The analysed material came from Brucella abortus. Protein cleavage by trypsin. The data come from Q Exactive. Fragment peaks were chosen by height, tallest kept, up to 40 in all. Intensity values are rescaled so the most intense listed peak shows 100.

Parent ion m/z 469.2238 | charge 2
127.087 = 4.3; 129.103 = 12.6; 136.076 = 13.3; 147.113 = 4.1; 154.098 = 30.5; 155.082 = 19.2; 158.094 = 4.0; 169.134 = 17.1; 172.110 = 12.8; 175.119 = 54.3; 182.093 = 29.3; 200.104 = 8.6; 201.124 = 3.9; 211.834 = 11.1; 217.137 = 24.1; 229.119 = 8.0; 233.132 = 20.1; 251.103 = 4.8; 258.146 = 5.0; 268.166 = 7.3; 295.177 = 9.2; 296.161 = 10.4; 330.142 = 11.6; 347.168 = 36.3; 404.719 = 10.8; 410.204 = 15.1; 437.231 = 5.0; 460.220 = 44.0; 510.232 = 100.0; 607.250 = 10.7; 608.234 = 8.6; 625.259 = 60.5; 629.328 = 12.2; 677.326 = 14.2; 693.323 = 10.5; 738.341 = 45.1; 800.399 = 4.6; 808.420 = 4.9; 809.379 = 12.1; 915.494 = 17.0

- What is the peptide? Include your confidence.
  QALDYGDR 0.99

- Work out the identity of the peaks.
  Y immonium at 136.08, y1-NH3 at 158.09, a2 at 172.11, y1 at 175.12, b2-H2O at 182.09, b2 at 200.10, internal-LD-CO at 201.12, internal-LD at 229.12, b3-H2O at 295.18, b3-NH3 at 296.16, y3-NH3 at 330.14, y3 at 347.17, b4-H2O at 410.20, precursor-H2O^2 at 460.22, y4 at 510.23, y5-H2O at 607.25, y5-NH3 at 608.23, y5 at 625.26, y6 at 738.34, y7 at 809.38